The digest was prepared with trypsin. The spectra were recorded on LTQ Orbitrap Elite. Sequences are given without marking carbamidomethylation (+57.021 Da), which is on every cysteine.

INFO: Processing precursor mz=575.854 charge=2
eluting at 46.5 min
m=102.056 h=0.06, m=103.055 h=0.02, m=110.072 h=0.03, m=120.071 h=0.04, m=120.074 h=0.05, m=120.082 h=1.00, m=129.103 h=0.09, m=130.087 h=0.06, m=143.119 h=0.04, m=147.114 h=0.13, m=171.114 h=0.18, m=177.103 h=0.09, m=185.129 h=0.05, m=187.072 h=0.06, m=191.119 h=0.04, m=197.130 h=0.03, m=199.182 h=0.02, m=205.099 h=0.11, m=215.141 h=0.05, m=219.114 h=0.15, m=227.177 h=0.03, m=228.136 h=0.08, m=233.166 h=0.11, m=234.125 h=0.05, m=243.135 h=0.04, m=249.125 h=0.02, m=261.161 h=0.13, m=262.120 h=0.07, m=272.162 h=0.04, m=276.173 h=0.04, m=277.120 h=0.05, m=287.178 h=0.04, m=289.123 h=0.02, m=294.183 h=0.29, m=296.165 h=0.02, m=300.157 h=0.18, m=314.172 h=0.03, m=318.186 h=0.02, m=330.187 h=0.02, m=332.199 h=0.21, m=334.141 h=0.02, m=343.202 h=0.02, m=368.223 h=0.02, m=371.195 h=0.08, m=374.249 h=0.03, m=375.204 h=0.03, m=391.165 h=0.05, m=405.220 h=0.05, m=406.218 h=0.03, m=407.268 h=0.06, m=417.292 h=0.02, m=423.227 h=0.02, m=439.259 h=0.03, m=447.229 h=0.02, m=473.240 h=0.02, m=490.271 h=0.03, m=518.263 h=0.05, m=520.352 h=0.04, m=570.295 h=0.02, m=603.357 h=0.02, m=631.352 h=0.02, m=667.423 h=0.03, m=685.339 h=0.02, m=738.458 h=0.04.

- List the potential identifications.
  IGEIAFLLFK [near certain]

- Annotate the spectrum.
  m/z 102.056: imm E
m/z 120.082: imm F
m/z 129.103: y1-H2O
m/z 130.087: y1-NH3
m/z 143.119: a2
m/z 147.114: y1
m/z 171.114: b2
m/z 185.129: int IA
m/z 187.072: int GE
m/z 191.119: int AF-CO
m/z 199.182: int LL-CO
m/z 215.141: int EI-CO
m/z 219.114: int AF
m/z 227.177: int LL
m/z 233.166: int FL-CO
m/z 243.135: int EI
m/z 261.161: int FL
m/z 272.162: a3
m/z 276.173: y2-H2O
m/z 294.183: y2
m/z 300.157: b3
m/z 314.172: int EIA
m/z 332.199: int IAF
m/z 371.195: int GEIA
m/z 374.249: int FLL
m/z 407.268: y3
m/z 520.352: y4
m/z 603.357: a6
m/z 631.352: b6
m/z 667.423: y5
m/z 738.458: y6

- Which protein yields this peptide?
  Dynein light chain 1, cytoplasmic (CSKR_102063, A0A3R7GVD7, Clonorchis sinensis), residues 67 to 76.

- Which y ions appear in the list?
  y1, y2, y3, y4, y5 and y6.